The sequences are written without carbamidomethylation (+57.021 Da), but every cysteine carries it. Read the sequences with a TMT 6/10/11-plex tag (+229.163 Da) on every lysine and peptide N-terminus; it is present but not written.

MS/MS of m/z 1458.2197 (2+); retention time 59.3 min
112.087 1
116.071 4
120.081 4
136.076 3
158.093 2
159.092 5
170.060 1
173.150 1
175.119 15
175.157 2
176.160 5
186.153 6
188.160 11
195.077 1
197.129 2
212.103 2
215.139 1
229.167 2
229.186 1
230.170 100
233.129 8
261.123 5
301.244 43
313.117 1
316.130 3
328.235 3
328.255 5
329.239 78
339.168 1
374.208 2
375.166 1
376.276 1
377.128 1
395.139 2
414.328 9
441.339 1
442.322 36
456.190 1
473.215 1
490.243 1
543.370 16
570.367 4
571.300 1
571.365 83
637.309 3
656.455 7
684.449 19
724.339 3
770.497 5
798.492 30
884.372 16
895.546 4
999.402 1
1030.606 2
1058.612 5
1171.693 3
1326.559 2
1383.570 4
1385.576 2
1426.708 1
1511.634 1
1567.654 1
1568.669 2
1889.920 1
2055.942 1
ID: VIEINPYLLGTM[+15.9949]AGGAADCSFWER 99%
Precursor error: +1.8 ppm; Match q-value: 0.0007; Observed mass: 2914.425 Da; Stretches of unproven order: L9-M12, A13-A17, W22-E23
Matched peaks: 112.087 = imm R-NH3 | 120.081 = imm F | 136.076 = imm Y | 158.093 = y1-NH3+ | 159.092 = imm W | 175.119 = y1+ | 212.103 = internal NP | 230.170 = whole tag | 233.129 = internal PY-CO | 261.123 = internal PY | 301.244 = a1+ | 316.130 = internal WE | 329.239 = b1+ | 374.208 = internal PYL | 375.166 = internal NPY | 377.128 = internal CSF-H2O | 395.139 = internal CSF | 414.328 = a2+ | 442.322 = b2+ | 473.215 = y3-NH3+ | 490.243 = y3+ | 543.370 = a3+ | 571.365 = b3+ | 637.309 = y4+ | 656.455 = a4+ | 684.449 = b4+ | 724.339 = y5+ | 770.497 = a5+ | 798.492 = b5+ | 884.372 = y6+ | 895.546 = b6+ | 999.402 = y7+ | 1058.612 = b7+ | 1171.693 = b8+ | 1326.559 = y12+ | 1567.654 = y15-CH4SO+ | 1568.669 = y15-CH4SO+ isotope

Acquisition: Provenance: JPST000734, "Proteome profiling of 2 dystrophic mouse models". The sample is from Mus musculus. Sample conditions: strain: C57BL/6 background; material: tibialis anterior muscle; health: mixed: healthy and Duchenne muscular dystrophy models; multiplexed genotypes: wild type, mdx, mdx52 (3 mice each); fraction: IEF fraction 25. The digest was prepared with trypsin. Tandem mass spectra were obtained on Q Exactive by means of HCD fragmentation.